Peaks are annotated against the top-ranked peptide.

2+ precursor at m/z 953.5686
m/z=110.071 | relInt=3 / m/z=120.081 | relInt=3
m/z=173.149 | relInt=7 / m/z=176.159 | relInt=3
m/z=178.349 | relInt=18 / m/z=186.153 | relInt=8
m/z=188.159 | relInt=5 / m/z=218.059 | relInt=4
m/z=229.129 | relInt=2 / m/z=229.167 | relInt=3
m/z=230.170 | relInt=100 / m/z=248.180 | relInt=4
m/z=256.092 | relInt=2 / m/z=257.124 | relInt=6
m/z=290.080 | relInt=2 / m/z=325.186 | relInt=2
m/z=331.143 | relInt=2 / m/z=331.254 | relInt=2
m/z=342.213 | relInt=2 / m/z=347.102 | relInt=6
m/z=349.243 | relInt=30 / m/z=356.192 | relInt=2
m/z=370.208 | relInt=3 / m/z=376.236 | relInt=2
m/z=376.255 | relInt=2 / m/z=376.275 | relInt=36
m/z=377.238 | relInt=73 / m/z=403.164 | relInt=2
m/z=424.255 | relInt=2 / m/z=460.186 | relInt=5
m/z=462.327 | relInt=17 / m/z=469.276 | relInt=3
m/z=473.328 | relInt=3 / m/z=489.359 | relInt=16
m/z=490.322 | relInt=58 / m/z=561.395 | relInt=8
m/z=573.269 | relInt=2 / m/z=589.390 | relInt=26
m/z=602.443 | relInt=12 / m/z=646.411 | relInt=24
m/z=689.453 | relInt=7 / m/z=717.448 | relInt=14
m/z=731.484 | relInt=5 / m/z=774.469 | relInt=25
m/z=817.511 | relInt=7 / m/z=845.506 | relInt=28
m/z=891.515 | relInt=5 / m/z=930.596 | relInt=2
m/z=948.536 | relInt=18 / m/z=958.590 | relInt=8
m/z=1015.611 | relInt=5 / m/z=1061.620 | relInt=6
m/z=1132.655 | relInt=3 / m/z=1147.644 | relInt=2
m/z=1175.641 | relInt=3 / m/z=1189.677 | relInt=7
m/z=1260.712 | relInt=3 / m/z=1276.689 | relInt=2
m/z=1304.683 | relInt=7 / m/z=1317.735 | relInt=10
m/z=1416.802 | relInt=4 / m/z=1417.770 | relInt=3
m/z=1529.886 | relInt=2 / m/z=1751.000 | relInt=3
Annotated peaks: y1 +K(tmt) 376.275; y2 +L 489.359; y3 +L 602.443; y4 +E 731.484; y5 +C(cam) 891.515; y6 +G 948.536; y7 +I 1061.620; y8 +A 1132.655; y9 +G 1189.677; y10 +A 1260.712; y11 +G 1317.735; y12 +V 1416.802; y13 +L 1529.886; b1 +(tmt)-F 377.238; b2 +L 490.322; b3 +V 589.390; b4 +G 646.411; b5 +A 717.448; b6 +G 774.469; b7 +A 845.506; b8 +I 958.590; b9 +G 1015.611; b10 +C(cam) 1175.641; b11 +E 1304.683; b12 +L 1417.770; a1 349.243; a2 462.327; a3 561.395; a5 689.453; a7 817.511; a8 930.596; a10 1147.644; a11 1276.689; int(GC(cam)) 218.059; int(GAGA) 257.124; int(C(cam)E) 290.080; int(IGC(cam)) 331.143; int(GC(cam)E) 347.102; int(C(cam)EL) 403.164; int(IGC(cam)E) 460.186; imm F 120.081; tag ion 230.170
Best hit: (tmt)-FLVGAGAIGC(cam)ELLK(tmt), confident, 99%
Mods: a TMT 6/10/11-plex tag on the N-terminus, carbamidomethylation on C10 and a TMT 6/10/11-plex tag on K14
Calculated mass: 1905.1163 Da
Precursor mass error: +3.3 ppm
Matched intensity: 88%
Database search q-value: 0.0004
Observed mass: 1905.123 Da
Specificity: one end was not made by the enzyme
Residues whose order the peaks leave open: none

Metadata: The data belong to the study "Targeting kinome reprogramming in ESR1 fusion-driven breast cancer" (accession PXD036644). The study covers Homo sapiens and Mus musculus. Sample conditions: material: patient-derived xenograft tumor; clinical group: ER-positive breast cancer; fraction: 05. Enzyme: trypsin. Spectra from LTQ Orbitrap, fragmentation method HCD.